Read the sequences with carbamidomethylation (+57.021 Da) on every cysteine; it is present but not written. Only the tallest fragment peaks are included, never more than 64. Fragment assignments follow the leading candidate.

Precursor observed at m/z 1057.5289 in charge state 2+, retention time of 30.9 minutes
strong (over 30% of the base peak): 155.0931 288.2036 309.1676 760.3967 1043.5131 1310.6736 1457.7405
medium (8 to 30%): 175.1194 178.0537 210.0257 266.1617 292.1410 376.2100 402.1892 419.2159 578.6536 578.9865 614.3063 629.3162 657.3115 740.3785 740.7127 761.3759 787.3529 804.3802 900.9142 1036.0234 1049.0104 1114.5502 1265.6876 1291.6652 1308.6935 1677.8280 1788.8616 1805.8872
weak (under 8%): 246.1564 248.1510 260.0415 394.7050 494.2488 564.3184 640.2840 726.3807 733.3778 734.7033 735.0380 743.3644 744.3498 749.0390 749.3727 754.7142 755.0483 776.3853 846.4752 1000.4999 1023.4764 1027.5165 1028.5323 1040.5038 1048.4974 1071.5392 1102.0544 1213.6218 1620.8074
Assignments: 175.1194 (y1) | 288.2036 (y2) | 760.3967 (y6) | 1043.5131 (y9) | 1114.5502 (y10) | 1213.6218 (y11) | 1310.6736 (y12) | 1457.7405 (y13) | 1620.8074 (y14) | 1677.8280 (y15) | 1805.8872 (y16) | 309.1676 (b2) | 494.2488 (b4) | 657.3115 (b5) | 804.3802 (b6) | 1000.4999 (b8) | 1071.5392 (b9) | 743.3644 (y6-NH3) | 1788.8616 (y16-NH3) | 292.1410 (b2-NH3) | 419.2159 (b3-H2O) | 640.2840 (b5-NH3) | 787.3529 (b6-NH3) | 629.3162 (a5) | 776.3853 (a6) | 1049.0104 (prec-NH3++)
Best candidate: HK[+43.0058]QGYFPVAPADTQQDIR (moderate) / [+43.0058]-HKQGYFPVAPADTQQDIR (very weak)
Observed mass: 2113.043 Da

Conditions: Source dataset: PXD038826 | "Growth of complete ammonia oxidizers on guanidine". The biological source of the sample is Candidatus Nitrospira inopinata. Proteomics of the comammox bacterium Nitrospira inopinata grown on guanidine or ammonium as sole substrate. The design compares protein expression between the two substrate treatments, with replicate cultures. For digestion, trypsin was used. MS2 spectra: HCD, acquired on Q Exactive HF.